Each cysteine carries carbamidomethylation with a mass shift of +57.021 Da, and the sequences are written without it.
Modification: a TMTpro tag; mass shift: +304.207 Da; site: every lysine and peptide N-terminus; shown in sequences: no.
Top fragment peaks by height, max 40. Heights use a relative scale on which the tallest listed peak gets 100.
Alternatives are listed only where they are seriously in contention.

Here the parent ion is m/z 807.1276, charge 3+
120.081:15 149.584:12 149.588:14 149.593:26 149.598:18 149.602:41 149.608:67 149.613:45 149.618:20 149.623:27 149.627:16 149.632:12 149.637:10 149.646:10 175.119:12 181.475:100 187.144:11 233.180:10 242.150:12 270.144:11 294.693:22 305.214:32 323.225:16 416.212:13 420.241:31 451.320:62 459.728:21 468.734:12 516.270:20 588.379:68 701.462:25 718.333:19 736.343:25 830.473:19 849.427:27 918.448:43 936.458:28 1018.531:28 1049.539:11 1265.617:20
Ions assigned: 451.320 y1; 588.379 y2; 294.693 y2(2+); 701.462 y3; 420.241 b1; 736.343 b5; 849.427 b6; 936.458 b7; 1049.539 b8; 1265.617 b10; 718.333 b5-18; 918.448 b7-18; 305.214 tag ion
Possible peptides: {"N[+0.9840]GDGSLSISEVLQLLHK": "99%"}
Modified residues: deamidation on N1
Elemental formula: C94[13C]14H181N23[15N]4O34
Monoisotopic mass: 2418.3615 Da
Precursor error: -0.2 ppm
Backbone bonds with an ion: 9 of 16
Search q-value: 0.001
Source protein: 1-phosphatidylinositol 4,5-bisphosphate phosphodiesterase eta-2 (Plch2, A2AP18)
Stretches of unproven order: G2-S5, S9-E10, V11-L14

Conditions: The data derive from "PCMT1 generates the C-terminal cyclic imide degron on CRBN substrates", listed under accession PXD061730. Species listed for the study: Homo sapiens and Mus musculus. The proteins underwent trypsin digestion. Instrument = Orbitrap Eclipse; fragmentation = HCD.